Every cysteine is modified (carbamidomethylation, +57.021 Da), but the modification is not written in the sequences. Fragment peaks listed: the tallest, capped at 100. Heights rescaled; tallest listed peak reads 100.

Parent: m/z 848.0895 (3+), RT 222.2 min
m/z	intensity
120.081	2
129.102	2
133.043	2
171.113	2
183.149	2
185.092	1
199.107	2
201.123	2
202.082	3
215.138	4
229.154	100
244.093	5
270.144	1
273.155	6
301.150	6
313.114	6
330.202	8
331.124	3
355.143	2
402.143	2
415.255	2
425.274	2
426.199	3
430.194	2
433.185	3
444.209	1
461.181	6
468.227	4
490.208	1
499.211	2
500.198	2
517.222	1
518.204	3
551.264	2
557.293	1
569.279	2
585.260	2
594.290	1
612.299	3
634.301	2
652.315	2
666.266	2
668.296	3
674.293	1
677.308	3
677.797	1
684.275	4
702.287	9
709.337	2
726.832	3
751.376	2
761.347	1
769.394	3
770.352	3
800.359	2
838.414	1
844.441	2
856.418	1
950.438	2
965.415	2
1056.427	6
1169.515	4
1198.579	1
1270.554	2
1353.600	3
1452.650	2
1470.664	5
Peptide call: SGGVCGPSPPCITTVSVNESLLTPL, 90%
Mods: only the fixed ones | Elemental formula: C108H180N28O38S2 | Calculated monoisotopic mass: 2541.2455 Da | Error: +0.5 ppm | Cleavages seen: 11 of 24 | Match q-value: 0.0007 | Peptide ends: one end was not made by the enzyme | Order not fixed by the main ion series: S1-G3, P7-S8, P9-C11, T14-V15, S16-L22, P24-L25
Fragment matches: 133.043 -> immonium C(cam), 171.113 -> internal TP-CO, 185.092 -> internal PS, 199.107 -> internal TP, 201.123 -> internal TV, 202.082 -> b3, 215.138 -> internal IT, 229.154 -> y2, 244.093 -> internal NE, 273.155 -> a4, 301.150 -> b4, 313.114 -> internal NES-H2O, 330.202 -> y3, 331.124 -> internal NES, 355.143 -> internal PPC, 402.143 -> internal CGPS, 415.255 -> internal ITTV, 425.274 -> y4-H2O, 430.194 -> internal SVNE, 433.185 -> a5, 444.209 -> internal NESL, 461.181 -> b5, 468.227 -> internal PPCI, 490.208 -> a6, 518.204 -> b6, 652.315 -> internal PSPPCI, 674.293 -> a8, 684.275 -> b8-H2O, 702.287 -> b8, 1056.427 -> b11, 1169.515 -> b12, 1270.554 -> b13, 1353.600 -> b14-H2O, 1452.650 -> b15-H2O, 1470.664 -> b15

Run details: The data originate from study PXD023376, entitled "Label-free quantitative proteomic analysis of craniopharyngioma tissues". The analysed material came from Homo sapiens. Recorded for this sample: material: tumor tissue; clinical group: adamantinomatous craniopharyngioma. The enzyme used for digestion was trypsin. Instrument: Q Exactive Plus (fragmentation by HCD).